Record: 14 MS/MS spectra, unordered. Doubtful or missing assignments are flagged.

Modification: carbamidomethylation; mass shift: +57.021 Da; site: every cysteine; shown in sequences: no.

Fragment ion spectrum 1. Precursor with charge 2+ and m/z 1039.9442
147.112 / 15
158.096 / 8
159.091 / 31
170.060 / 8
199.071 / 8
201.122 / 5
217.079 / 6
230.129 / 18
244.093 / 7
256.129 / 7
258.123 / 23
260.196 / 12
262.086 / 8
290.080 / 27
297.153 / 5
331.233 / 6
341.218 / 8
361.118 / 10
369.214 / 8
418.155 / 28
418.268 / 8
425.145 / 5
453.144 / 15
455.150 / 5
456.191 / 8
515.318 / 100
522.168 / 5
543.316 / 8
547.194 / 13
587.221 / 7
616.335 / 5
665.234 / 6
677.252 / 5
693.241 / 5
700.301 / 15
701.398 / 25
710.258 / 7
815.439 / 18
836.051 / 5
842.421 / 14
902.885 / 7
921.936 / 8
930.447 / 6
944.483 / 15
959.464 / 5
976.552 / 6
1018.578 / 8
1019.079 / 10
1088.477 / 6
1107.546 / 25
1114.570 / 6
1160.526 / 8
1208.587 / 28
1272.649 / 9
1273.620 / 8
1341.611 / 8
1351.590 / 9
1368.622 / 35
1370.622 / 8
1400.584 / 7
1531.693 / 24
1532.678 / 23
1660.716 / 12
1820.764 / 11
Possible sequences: {"WACEYCTYENWPSAIK picked at isotope +1": "99%"}
Peak annotations: 515.318 [y5] | 1368.622 [y11] | 159.091 [Imm-W] | 1208.587 [y10] | 418.155 [b3] | 290.080 [int CE] | 701.398 [y6] | 1107.546 [y9] | 1531.693 [y12] | 258.123 [b2] | 1532.678 [y12 isotope] | 815.439 [y7] | 230.129 [a2] | 944.483 [y8] | 453.144 [int CEY] | 147.112 [y1] | 547.194 [b4] | 260.196 [y2] | 1660.716 [y13] | 1820.764 [y14] | 361.118 [int ACE] | 1351.590 [y11-NH3] | 369.214 [int PSAI] | 418.268 [y4] | 262.086 [int CT] | 256.129 [int PSA] | 710.258 [b5] | 244.093 [int EN] | 331.233 [y3] | 425.145 [int YCT]

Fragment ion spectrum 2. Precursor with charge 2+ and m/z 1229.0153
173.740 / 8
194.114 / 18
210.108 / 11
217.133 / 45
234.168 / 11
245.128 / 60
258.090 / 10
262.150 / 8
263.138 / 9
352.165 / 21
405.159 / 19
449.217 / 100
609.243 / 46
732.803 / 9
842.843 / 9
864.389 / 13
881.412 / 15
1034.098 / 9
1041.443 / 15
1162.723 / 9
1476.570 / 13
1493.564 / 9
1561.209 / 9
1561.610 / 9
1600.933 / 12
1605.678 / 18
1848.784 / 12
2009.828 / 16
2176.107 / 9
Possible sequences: not identified

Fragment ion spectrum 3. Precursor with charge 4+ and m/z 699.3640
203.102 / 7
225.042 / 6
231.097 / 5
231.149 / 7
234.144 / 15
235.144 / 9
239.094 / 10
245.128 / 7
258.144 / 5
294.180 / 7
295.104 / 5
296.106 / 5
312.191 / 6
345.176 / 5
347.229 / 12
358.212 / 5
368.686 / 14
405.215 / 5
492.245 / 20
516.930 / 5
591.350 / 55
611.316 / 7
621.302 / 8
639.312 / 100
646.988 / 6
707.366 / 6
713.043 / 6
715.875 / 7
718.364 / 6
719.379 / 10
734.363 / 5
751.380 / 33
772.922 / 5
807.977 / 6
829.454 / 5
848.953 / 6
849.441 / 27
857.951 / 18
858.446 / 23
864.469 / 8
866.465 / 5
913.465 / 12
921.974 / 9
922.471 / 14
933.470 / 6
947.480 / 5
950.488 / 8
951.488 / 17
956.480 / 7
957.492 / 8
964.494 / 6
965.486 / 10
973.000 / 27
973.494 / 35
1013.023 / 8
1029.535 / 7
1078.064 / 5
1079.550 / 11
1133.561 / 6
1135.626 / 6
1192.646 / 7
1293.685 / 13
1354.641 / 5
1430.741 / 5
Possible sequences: {"KESFFPLTEGNLHTIQSLCPFLSK picked at isotope +1": "99%"}
Peak annotations: 639.312 [b5] | 591.350 [y5] | 973.494 [y17++ isotope] | 751.380 [y6] | 849.441 [b7] | 973.000 [y17++] | 492.245 [b4] | 951.488 [y8] | 234.144 [y2] | 368.686 [b6++] | 922.471 [y16++] | 1293.685 [y11] | 913.465 [b16-NH3++] | 347.229 [y3] | 965.486 [b17++] | 921.974 [b16++] | 621.302 [b5-H2O] | 950.488 [b8] | 1013.023 [b18-H2O++] | 864.469 [y7] | 245.128 [int FP] | 1029.535 [y18++] | 956.480 [b17-H2O++] | 715.875 [y12++] | 611.316 [a5] | 294.180 [int PLT-H2O] | 203.102 [int TE-CO] | 1192.646 [y10] | 933.470 [b8-NH3] | 707.366 [y12-NH3++] | 312.191 [int PLT] | 258.144 [b2] | 231.097 [int TE] | 1078.064 [y19++] | 1430.741 [y12] | 345.176 [b3] | 358.212 [int FPL]

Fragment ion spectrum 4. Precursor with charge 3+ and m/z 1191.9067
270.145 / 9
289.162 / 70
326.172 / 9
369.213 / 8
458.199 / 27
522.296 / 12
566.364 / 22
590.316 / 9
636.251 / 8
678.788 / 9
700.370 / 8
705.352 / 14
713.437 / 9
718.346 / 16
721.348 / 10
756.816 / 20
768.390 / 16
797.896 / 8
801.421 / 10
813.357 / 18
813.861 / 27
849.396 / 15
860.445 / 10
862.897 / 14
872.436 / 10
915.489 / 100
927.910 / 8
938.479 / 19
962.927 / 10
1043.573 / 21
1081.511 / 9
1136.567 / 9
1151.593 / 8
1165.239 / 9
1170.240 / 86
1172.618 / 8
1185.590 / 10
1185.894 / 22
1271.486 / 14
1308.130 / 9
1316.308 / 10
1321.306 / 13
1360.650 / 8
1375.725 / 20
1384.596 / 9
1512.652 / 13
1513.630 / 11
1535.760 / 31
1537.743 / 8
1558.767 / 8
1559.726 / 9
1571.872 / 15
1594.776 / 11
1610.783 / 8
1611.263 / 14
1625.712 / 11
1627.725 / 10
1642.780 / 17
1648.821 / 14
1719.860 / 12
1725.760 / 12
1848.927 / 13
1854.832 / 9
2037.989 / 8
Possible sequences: {"RGEDLFMCM[Oxidation]DIQLVEALCGFQKPISTLDNR picked at isotope +1": "90%", "RGEDLFM[Oxidation]CMDIQLVEALCGFQKPISTLDNR picked at isotope +1": "5%"}
Peak annotations (best match): 915.489 [y8] | 1170.240 [parent-CH4SO+++] | 289.162 [y2] | 1535.760 [y13] | 458.199 [b4] | 813.861 [b13++ isotope] | 1185.894 [parent-NH3+++] | 1043.573 [y9] | 756.816 [b12++] | 1375.725 [y12] | 813.357 [b13++] | 1642.780 [b28++] | 768.390 [y13++] | 718.346 [b6] | 849.396 [b7] | 1271.486 [b10] | 862.897 [b14++] | 1648.821 [y14] | 705.352 [y6] | 1512.652 [b12] | 1848.927 [y16] | 1719.860 [y15] | 522.296 [y9++] | 1625.712 [b13] | 801.421 [y7-NH3] | 1185.590 [parent-H2O+++] | 860.445 [y15++] | 962.927 [b16++] | 1384.596 [b11] | 2037.989 [b17] | 636.251 [b10++] | 1151.593 [y20++]

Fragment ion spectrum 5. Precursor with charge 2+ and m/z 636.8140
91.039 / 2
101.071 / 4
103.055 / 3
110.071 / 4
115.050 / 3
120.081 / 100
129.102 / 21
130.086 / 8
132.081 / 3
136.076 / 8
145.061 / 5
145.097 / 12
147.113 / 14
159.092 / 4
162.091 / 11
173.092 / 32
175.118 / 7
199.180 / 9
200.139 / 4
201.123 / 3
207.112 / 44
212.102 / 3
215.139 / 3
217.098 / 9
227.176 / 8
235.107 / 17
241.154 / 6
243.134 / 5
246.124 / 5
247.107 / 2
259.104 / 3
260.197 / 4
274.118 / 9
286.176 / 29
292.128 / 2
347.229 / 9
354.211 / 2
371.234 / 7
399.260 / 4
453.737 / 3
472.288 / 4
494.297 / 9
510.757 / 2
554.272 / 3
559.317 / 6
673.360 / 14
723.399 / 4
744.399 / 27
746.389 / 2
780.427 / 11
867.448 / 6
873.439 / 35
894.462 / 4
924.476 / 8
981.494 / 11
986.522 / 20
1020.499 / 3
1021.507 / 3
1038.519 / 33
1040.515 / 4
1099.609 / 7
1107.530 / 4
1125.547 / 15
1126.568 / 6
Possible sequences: no confident match

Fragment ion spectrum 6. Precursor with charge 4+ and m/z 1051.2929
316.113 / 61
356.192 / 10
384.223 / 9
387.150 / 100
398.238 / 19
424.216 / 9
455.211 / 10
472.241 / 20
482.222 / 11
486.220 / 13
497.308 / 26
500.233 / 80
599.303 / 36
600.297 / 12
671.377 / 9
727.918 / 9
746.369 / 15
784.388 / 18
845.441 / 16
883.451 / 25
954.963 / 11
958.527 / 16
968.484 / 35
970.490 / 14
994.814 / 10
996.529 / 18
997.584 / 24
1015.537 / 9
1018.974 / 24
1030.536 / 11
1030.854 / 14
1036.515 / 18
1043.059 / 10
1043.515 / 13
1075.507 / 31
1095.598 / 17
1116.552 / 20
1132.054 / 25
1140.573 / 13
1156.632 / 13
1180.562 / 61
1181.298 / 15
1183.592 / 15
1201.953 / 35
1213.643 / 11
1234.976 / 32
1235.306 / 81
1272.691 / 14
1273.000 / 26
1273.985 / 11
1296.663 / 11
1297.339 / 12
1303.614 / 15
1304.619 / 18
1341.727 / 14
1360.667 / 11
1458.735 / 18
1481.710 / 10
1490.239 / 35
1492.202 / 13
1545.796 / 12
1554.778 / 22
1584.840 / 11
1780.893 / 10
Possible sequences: unassigned

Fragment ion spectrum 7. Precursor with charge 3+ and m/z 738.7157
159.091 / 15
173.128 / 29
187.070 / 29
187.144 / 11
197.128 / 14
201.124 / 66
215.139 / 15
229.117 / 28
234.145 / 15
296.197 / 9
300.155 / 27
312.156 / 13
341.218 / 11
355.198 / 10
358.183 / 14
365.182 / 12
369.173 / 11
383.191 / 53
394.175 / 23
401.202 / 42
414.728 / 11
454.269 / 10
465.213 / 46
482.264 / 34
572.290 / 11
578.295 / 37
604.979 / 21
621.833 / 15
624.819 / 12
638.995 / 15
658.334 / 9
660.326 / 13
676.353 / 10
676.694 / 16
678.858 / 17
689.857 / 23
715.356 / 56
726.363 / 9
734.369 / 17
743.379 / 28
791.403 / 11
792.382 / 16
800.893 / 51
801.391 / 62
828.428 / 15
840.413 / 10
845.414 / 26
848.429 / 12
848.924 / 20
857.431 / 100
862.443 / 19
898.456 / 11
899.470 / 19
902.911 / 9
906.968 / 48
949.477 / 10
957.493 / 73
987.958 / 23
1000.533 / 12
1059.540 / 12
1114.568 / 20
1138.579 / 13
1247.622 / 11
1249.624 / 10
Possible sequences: {"ADLTVLDENKNTALHLACSK picked at isotope +1": "99%"}
Peak annotations: 857.431 [b8] | 957.493 [y17++] | 201.124 [int TV] | 801.391 [y14++ isotope] | 715.356 [y6] | 383.191 [b4-H2O] | 800.893 [y14++] | 906.968 [y16++] | 465.213 [y4] | 401.202 [b4] | 578.295 [y5] | 482.264 [b5-H2O] | 173.128 [int TV-CO] | 187.070 [b2] | 743.379 [y13++] | 229.117 [int DL] | 300.155 [b3] | 394.175 [y3] | 1114.568 [y10] | 848.924 [y15-NH3++] | 899.470 [y8] | 678.858 [y12++] | 734.369 [y13-H2O++] | 676.694 [y18+++ isotope] | 792.382 [y14-NH3++] | 215.139 [int LT] | 621.833 [y11++] | 234.145 [y2] | 358.183 [y6++] | 197.128 [int LT-H2O] | 848.429 [y15-H2O++] | 1000.533 [y9] | 414.728 [y7++] | 898.456 [y16-NH3++] | 187.144 [int LT-CO] | 676.353 [y18+++]

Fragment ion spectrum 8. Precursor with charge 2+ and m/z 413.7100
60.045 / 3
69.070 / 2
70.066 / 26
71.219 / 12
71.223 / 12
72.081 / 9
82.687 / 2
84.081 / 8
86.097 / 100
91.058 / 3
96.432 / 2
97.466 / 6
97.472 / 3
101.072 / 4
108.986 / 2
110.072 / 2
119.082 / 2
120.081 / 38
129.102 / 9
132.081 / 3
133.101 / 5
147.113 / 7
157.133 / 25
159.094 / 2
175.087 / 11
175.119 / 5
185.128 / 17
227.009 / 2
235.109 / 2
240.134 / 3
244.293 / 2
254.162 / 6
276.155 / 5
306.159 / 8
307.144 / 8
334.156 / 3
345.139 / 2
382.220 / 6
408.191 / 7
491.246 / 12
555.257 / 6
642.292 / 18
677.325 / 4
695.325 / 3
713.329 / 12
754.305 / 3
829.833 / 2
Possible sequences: {"IASFTCK": "99%"}
Peak annotations: 86.097 [Imm-L/I] | 120.081 [Imm-F] | 157.133 [a2] | 642.292 [y5] | 185.128 [b2] | 713.329 [y6] | 129.102 [y1-H2O] | 307.144 [y2] | 84.081 [Imm-K-NH3] | 147.113 [y1] | 408.191 [y3] | 555.257 [y4] | 695.325 [y6-H2O] | 60.045 [Imm-S] | 235.109 [int SF]

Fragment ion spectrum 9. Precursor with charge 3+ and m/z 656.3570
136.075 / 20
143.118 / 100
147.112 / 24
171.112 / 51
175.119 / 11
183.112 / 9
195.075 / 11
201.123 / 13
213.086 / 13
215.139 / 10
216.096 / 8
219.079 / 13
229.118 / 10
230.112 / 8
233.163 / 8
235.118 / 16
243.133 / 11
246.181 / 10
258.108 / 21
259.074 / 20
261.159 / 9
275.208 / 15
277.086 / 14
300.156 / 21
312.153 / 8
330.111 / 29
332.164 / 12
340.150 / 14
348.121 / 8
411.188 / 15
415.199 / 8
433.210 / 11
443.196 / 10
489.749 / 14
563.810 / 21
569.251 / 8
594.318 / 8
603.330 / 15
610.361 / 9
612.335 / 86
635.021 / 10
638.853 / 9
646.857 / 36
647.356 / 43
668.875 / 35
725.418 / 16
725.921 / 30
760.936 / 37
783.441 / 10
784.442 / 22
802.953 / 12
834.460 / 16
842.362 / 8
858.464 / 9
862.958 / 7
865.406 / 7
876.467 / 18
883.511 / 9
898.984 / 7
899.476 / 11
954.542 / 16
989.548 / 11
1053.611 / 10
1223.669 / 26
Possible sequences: {"GLEM[Oxidation]ALLPHLHEHNLVK": "99%"}
Peak annotations: 143.118 [a2] | 612.335 [y10++] | 171.112 [b2] | 760.936 [y13++] | 668.875 [y11++] | 330.111 [int EM[Oxidation]A-H2O] | 1223.669 [y10] | 147.112 [y1] | 563.810 [y9++] | 300.156 [b3] | 259.074 [int EM[Oxidation]-H2O] | 876.467 [y7] | 725.418 [y12++] | 235.118 [int PH] | 834.460 [y14++] | 603.330 [y10-H2O++] | 277.086 [int EM[Oxidation]] | 489.749 [b9++] | 219.079 [int M[Oxidation]A] | 332.164 [int M[Oxidation]AL] | 899.476 [y15++ isotope] | 243.133 [int LE] | 989.548 [y8] | 215.139 [int LE-CO] | 246.181 [y2] | 635.021 [parent-CH4SO+++] | 858.464 [y7-H2O] | 610.361 [y5] | 348.121 [int EM[Oxidation]A] | 898.984 [y15++]

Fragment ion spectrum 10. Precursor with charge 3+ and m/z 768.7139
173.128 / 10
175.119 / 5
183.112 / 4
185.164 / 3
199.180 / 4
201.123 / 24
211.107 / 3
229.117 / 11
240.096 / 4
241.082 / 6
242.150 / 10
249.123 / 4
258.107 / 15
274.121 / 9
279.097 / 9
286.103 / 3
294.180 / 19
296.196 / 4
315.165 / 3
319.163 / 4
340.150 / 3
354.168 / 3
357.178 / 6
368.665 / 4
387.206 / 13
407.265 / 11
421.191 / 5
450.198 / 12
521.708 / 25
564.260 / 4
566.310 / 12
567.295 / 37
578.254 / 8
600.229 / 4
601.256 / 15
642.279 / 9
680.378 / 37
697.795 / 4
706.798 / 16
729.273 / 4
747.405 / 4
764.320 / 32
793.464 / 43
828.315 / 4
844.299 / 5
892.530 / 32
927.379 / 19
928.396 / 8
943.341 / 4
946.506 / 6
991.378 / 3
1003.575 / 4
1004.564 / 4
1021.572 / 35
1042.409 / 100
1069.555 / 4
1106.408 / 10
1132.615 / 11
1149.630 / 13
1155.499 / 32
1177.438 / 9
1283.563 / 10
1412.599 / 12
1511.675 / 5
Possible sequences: {"VDRDDYYDLQEVLLCLFK": "99%"}
Peak annotations: 1042.409 [b8] | 793.464 [y6] | 680.378 [y5] | 567.295 [y4] | 1021.572 [y8] | 764.320 [b6] | 1155.499 [b9] | 892.530 [y7] | 521.708 [b8++] | 201.123 [int DL-CO] | 927.379 [b7] | 294.180 [y2] | 706.798 [b11++] | 601.256 [b5] | 258.107 [int QE] | 387.206 [int LLC] | 1149.630 [y9] | 566.310 [y9-H2O++] | 1412.599 [b11] | 229.117 [int DL] | 1132.615 [y9-NH3] | 407.265 [y3] | 242.150 [int LQ] | 1283.563 [b10] | 642.279 [b10++] | 279.097 [int DY] | 274.121 [int LC] | 928.396 [b7 isotope] | 578.254 [b9++] | 357.178 [int DLQ] | 1511.675 [b12] | 421.191 [int CLF] | 240.096 [int QE-H2O] | 697.795 [b11-H2O++]

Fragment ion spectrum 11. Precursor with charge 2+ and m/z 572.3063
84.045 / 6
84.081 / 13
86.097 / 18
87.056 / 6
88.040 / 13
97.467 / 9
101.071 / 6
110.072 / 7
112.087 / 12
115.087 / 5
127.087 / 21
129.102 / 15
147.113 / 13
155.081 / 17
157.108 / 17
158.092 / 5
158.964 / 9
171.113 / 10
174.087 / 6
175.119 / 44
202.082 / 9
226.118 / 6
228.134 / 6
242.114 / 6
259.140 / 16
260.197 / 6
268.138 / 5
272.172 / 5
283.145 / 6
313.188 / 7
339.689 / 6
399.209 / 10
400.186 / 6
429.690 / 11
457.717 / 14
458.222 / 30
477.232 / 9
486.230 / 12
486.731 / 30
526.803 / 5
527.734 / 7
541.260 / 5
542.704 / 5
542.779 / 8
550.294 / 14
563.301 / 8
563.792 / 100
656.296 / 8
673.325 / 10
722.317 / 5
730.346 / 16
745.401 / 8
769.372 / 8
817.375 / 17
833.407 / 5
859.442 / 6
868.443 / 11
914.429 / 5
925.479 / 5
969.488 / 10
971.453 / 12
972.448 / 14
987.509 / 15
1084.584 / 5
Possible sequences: {"RQNPCLVTR": "99%"}
Peak annotations: 563.792 [parent-NH3++] | 175.119 [y1] | 86.097 [Imm-L/I] | 157.108 [y1-H2O] | 259.140 [y2-NH3] | 987.509 [y8] | 112.087 [Imm-R-NH3] | 868.443 [b7] | 399.209 [b3] | 969.488 [b8] | 745.401 [y6] | 656.296 [b5] | 769.372 [b6] | 563.301 [parent-H2O++] | 101.071 [Imm-Q] | 87.056 [Imm-N] | 859.442 [y7] | 84.045 [Imm-Q-NH3] | 158.092 [y1-NH3] | 268.138 [b2-NH3]

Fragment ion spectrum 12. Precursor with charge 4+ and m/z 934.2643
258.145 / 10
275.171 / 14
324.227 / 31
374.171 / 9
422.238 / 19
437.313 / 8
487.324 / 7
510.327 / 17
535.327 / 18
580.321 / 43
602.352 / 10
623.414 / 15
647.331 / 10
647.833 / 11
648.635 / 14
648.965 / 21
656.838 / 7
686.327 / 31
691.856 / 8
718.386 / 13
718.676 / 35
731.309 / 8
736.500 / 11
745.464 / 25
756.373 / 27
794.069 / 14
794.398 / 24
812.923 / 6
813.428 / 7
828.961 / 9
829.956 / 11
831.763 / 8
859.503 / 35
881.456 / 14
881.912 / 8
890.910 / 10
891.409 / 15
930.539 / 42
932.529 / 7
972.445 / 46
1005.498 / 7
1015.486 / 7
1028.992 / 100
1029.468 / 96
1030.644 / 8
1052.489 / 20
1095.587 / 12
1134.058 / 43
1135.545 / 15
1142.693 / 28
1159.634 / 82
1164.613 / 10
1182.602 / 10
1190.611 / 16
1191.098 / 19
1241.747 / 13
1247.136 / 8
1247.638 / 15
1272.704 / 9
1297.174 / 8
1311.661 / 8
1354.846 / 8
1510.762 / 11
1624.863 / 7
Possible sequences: {"CERGLDHAIPHYVTMYLPLLLVLVANPILFQK": "99%"}
Peak annotations: 1028.992 [b17++] | 972.445 [b16++] | 1134.058 [b19++] | 930.539 [y8] | 718.676 [b18+++] | 859.503 [y7] | 324.227 [int LPL] | 686.327 [b17+++] | 1142.693 [y10] | 756.373 [b19+++] | 745.464 [y6] | 794.398 [b20+++ isotope] | 648.965 [b16+++ isotope] | 1052.489 [b9] | 1191.098 [b20++ isotope] | 422.238 [y3] | 535.327 [y4] | 1190.611 [b20++] | 1247.638 [b21++ isotope] | 891.409 [b15++ isotope] | 275.171 [y2] | 648.635 [b16+++] | 794.069 [b20+++] | 1241.747 [y11] | 890.910 [b15++] | 258.145 [y2-NH3] | 437.313 [int LPLL] | 1354.846 [y12] | 1247.136 [b21++] | 731.309 [b6] | 831.763 [b21+++] | 881.912 [b15-H2O++] | 932.529 [y24+++]

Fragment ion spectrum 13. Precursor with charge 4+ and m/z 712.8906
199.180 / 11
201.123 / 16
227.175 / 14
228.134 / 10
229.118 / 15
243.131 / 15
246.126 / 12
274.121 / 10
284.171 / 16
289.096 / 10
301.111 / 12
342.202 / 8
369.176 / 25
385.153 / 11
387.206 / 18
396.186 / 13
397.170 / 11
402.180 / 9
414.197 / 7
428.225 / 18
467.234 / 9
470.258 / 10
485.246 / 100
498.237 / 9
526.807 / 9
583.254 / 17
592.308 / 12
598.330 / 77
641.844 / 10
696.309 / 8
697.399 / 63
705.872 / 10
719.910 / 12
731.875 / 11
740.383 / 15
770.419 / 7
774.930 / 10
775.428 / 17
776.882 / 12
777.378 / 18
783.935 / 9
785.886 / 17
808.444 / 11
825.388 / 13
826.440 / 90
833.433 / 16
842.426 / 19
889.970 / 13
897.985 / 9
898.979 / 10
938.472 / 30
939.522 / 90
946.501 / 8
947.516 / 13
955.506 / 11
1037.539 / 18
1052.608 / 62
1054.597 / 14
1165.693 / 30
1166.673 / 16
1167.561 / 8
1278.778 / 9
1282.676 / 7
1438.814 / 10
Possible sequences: {"QGDIWNKLVEVQCLLLLEVLGGSHK": "99%"}
Peak annotations: 485.246 [y5] | 939.522 [y9] | 826.440 [y8] | 598.330 [y6] | 697.399 [y7] | 1052.608 [y10] | 1165.693 [y11] | 938.472 [b8-NH3] | 777.378 [b13-NH3++] | 387.206 [int CLL] | 428.225 [y4] | 1037.539 [b9-NH3] | 583.254 [b5-NH3] | 785.886 [b13++] | 775.428 [y14-NH3++] | 201.123 [int DI-CO] | 284.171 [y2] | 229.118 [int DI] | 243.131 [int LE] | 227.175 [int LL] | 889.970 [b15-H2O++] | 825.388 [b7-NH3] | 396.186 [b4-H2O] | 592.308 [b10++] | 776.882 [b13-H2O++] | 301.111 [b3] | 719.910 [y13++] | 246.126 [int CL-CO] | 397.170 [b4-NH3] | 199.180 [int LL-CO] | 955.506 [b8] | 289.096 [int QC] | 228.134 [int VQ] | 774.930 [y14-H2O++] | 274.121 [int CL] | 705.872 [b12++] | 898.979 [b15++] | 641.844 [b11++] | 1438.814 [y13] | 526.807 [y10++] | 1278.778 [y12] | 467.234 [y5-H2O] | 402.180 [int QCL] | 897.985 [y16++] | 783.935 [y14++] | 696.309 [b6-H2O] | 342.202 [int LVE] | 946.501 [b16-H2O++] | 1282.676 [b11] | 414.197 [b4]

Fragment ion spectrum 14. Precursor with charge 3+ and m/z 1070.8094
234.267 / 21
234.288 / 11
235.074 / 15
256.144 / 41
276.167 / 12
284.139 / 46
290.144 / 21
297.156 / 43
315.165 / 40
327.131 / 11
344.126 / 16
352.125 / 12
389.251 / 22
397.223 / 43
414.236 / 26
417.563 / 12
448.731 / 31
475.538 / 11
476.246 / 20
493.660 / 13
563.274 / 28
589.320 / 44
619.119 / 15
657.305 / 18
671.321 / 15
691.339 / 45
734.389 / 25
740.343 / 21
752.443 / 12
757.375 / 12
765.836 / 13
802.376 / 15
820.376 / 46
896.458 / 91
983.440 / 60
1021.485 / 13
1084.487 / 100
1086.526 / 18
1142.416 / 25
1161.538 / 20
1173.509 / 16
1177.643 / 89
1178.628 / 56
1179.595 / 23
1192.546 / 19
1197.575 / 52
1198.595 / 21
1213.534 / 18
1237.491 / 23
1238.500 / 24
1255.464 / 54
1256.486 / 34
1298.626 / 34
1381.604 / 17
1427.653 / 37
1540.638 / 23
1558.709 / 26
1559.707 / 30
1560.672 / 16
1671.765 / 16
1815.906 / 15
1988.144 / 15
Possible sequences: {"GM[Oxidation]GESCFEDLLPWLMETLTYEQSSVDR picked at isotope +1": "99%"}
Peak annotations: 1084.487 [y9] | 983.440 [y8] | 1255.464 [b11] | 1197.575 [y10] | 820.376 [y7] | 691.339 [y6] | 397.223 [int LPW] | 1427.653 [y12] | 1256.486 [b11 isotope] | 1298.626 [y11] | 1559.707 [y13 isotope] | 563.274 [y5] | 1558.709 [y13] | 1142.416 [b10] | 1238.500 [b11-H2O isotope] | 1179.595 [y10-H2O] | 1237.491 [b11-H2O] | 1198.595 [y10 isotope] | 290.144 [y2] | 476.246 [y4] | 657.305 [int PWLME] | 1671.765 [y14] | 802.376 [y7-H2O] | 327.131 [b4-CH4SO]

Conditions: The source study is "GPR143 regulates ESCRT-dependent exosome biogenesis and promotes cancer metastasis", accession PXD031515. Derived from Homo sapiens. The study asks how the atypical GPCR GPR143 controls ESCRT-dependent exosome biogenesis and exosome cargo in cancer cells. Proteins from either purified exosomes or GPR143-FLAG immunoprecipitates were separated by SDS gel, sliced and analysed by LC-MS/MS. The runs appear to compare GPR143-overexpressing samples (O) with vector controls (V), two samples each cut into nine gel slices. Tandem mass spectra were obtained on Q Exactive.